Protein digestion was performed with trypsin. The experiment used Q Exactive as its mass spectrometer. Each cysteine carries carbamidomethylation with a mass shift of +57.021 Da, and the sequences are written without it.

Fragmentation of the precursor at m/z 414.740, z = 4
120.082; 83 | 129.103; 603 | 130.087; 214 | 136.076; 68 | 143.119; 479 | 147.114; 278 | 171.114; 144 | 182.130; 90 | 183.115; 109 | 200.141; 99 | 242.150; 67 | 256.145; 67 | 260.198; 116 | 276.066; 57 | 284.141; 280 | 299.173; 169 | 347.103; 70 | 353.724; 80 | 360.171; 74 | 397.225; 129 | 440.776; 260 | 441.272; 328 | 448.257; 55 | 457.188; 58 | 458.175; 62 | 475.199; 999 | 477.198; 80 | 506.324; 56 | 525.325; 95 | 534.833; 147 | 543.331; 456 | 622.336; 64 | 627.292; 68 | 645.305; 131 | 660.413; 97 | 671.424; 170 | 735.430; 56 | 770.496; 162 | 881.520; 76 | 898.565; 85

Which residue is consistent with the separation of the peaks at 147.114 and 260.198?
The interval measures 113.084 and matches leucine or isoleucine (L/I), residue mass 113.084.

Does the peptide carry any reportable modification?
No, nothing to report.

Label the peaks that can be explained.
147.11 = y1 +K | 260.20 = y2 +I | 543.33 = y4 +PW | 671.42 = y5 +K | 770.50 = y6 +V | 506.32 = y8(2+) +LQ | 534.83 = y9(2+) +G | 200.14 = b2 +KA | 360.17 = b3 +C | 475.20 = b4 +D | 645.31 = b6 +LG | 129.10 = y1-H2O | 130.09 = y1-NH3 | 881.52 = y7-NH3 | 441.27 = y7-NH3(2+) | 182.13 = b2-H2O | 183.12 = b2-NH3 | 457.19 = b4-H2O | 458.18 = b4-NH3 | 627.29 = b6-H2O | 143.12 = int(LG-CO) | 171.11 = int(LG) | 242.15 = int(LQ) | 256.15 = int(PW-CO) | 276.07 = int(CD) | 284.14 = int(PW) | 299.17 = int(GLQ) | 347.10 = int(ACD) | 397.23 = int(PWI)

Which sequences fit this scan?
KACDLGLQVKPWIK
Confidence in the match: 99%

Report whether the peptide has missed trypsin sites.
1, located after K1.

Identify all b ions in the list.
b2, b3, b4 and b6.

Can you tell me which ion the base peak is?
m/z 475.199 = b4; the first 4 residues (KACD), charge 1+.